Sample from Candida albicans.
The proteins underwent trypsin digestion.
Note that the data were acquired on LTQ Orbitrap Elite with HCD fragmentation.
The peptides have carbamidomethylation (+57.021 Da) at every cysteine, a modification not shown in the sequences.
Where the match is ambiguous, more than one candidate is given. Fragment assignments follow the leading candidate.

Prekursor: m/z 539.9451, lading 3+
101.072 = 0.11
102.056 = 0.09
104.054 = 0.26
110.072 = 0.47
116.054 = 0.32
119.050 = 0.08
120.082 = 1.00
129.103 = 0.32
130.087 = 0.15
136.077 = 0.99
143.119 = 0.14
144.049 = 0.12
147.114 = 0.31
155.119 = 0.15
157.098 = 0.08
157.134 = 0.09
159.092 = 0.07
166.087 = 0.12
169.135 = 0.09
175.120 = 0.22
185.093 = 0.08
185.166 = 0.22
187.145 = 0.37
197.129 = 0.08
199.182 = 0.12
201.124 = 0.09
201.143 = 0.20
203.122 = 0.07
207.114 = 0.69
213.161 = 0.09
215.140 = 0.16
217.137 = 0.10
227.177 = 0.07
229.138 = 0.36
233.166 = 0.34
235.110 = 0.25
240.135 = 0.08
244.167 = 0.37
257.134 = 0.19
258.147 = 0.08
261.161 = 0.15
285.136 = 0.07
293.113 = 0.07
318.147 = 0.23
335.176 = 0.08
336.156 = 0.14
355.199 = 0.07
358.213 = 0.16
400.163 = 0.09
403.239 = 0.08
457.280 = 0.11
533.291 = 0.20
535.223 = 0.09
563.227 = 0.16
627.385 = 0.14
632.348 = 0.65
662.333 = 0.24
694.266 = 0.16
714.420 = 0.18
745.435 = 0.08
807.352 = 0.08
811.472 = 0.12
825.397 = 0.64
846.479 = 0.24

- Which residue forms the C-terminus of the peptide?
  Lysine (K).

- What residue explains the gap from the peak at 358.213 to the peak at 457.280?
  The residue mass of valine (V) is 99.068, which matches the gap of 99.067.

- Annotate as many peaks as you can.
  imm. M 104.054
imm. H 110.072
imm. F 120.082
y1-H2O 129.103
y1-NH3 130.087
imm. Y 136.077
y1 147.114
internal SGL-H2O 240.135
y2 244.167
internal SGL 258.147
internal LPSG 355.199
y3 358.213
internal DFH 400.163
y4 457.280
b4 563.227
y6 627.385
b5 694.266
y7 714.420
b6 807.352
y8 811.472

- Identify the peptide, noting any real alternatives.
  #1 YDFHMLPSGLVNPK - 0.99

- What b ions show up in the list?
  b4, b5 and b6.

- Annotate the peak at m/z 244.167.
  At m/z 244.167: y2, corresponding to the last 2 residues (PK), charge 1+.

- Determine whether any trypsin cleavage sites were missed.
  No missed cleavages.

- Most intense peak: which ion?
  m/z 120.082 = imm. F; the immonium ion of phenylalanine.